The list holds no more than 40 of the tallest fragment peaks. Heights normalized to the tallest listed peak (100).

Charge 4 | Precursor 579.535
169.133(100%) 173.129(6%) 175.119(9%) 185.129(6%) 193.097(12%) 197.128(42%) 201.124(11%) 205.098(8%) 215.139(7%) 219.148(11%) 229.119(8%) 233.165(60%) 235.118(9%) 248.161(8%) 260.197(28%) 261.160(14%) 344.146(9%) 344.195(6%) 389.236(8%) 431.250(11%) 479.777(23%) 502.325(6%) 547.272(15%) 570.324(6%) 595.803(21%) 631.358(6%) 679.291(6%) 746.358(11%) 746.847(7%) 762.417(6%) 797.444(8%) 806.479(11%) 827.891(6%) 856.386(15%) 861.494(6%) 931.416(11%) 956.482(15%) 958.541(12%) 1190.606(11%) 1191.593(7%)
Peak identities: 233.165: a2, 260.197: y2, 261.160: b2, 344.195: internal PVF, 389.236: y3, 502.325: y4, 547.272: y9^2, 595.803: y10^2, 631.358: y5, 746.358: y13^2, 762.417: y6, 827.891: y14^2, 856.386: y15^2, 956.482: y8, 1190.606: y10
First choice: FLPVFGYDDAPHGHMEIELK
Estimated probability: 99%
Other contenders: none
Calculated monoisotopic mass: 2314.1092 Da | Share of listed intensity explained: 39% | Backbone bonds with an ion: 12 of 19 | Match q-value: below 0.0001 | Precursor neutral mass: 2314.111 Da | Order not shown by the fragments: F1-L2, P3-F5, D8-A10, G13-H14, L19-K20

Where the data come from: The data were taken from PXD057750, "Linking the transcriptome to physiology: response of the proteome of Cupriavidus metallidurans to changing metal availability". Organism of origin: Cupriavidus metallidurans CH34. Recorded for this sample: medium: Tris-buffered mineral salt medium with sodium gluconate. Proteins were cut into peptides with trypsin. Note that the data were acquired on Orbitrap Exploris 480 with HCD fragmentation.